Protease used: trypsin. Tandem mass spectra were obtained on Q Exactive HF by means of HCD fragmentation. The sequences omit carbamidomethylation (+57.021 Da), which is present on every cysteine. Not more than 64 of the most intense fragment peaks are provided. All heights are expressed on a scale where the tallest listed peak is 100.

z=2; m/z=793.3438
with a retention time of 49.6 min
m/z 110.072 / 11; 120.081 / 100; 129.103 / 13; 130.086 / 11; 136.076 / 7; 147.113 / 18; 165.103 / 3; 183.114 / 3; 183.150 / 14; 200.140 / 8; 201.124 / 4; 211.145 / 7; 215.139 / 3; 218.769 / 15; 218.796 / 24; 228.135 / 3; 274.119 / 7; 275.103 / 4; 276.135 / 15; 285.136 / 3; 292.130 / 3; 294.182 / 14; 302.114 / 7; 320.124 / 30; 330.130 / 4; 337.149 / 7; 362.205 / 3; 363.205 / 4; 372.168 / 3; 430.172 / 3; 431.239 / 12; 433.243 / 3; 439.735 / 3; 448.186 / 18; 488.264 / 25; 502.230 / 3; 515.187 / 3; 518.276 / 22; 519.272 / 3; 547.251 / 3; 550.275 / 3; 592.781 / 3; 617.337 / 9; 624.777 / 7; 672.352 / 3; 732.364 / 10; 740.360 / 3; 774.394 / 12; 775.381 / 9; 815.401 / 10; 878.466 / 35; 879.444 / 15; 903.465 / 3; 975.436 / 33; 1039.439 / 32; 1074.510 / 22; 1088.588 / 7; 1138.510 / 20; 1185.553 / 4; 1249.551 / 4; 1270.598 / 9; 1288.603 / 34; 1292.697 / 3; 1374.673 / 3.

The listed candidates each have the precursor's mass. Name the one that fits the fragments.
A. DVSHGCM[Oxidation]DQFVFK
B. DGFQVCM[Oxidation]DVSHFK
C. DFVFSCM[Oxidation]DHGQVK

It's B: DGFQVCM[Oxidation]DVSHFK. The number of matched b and y ions is 2 for A, 11 for B and 1 for C.

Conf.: high, 99%
Marked peaks: y1+ (147.11) | y2+ (294.18) | y3+ (431.24) | y4+ (518.28) | y5+ (617.34) | y6+ (732.36) | y8+ (1039.44) | y9+ (1138.51) | b3+ (320.12) | b4+ (448.19) | b5+ (547.25) | y1-H2O+ (129.10) | y1-NH3+ (130.09) | y7-CH4SO+ (815.40) | y8-CH4SO+ (975.44) | y9-CH4SO+ (1074.51) | y10-NH3+ (1249.55) | y10-H2O++ (624.78) | b3-H2O+ (302.11) | b4-H2O+ (430.17) | a3+ (292.13) | int. QV-CO (200.14) | int. QV (228.14) | int. FQ (276.14) | int. HF (285.14) | int. SHF (372.17) | immonium H (110.07) | immonium F (120.08)